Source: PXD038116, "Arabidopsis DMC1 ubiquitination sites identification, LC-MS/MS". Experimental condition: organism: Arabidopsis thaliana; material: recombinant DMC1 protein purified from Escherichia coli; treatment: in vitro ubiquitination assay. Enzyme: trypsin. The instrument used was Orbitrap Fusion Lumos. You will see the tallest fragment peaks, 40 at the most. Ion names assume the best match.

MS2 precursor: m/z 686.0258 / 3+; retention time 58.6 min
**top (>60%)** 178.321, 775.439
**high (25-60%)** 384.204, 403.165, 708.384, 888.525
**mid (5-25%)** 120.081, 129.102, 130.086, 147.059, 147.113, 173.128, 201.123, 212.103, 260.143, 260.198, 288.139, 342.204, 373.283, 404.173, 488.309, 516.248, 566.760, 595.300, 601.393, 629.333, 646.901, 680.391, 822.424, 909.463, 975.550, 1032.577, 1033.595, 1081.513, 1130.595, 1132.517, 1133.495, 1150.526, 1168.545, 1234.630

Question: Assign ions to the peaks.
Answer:
775.439 → y6
384.204 → b3
403.165 → int C(pam)LD
888.525 → y7
708.384 → b6
601.393 → y5
260.198 → y2
516.248 → int IC(pam)LD
1032.577 → y9
488.309 → y4
147.113 → y1
822.424 → b7
595.300 → b5
1150.526 → b11-H2O
909.463 → b8
373.283 → y3
680.391 → a6
1168.545 → b11
173.128 → int SI-CO
260.143 → int IC(pam)-CO
975.550 → y8
212.103 → int PN
288.139 → int IC(pam)
342.204 → int LDI
129.102 → y1-H2O
1234.630 → y11
1081.513 → b10
120.081 → F immonium
130.086 → y1-NH3
201.123 → int SI

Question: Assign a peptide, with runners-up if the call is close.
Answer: VFHPNINSN(deam)GSIC(pam)LDILK
Chance of being right: 98%

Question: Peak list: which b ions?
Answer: b3, b5, b6, b7, b8, b10 and b11.

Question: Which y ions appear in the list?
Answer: y1, y2, y3, y4, y5, y6, y7, y8, y9 and y11.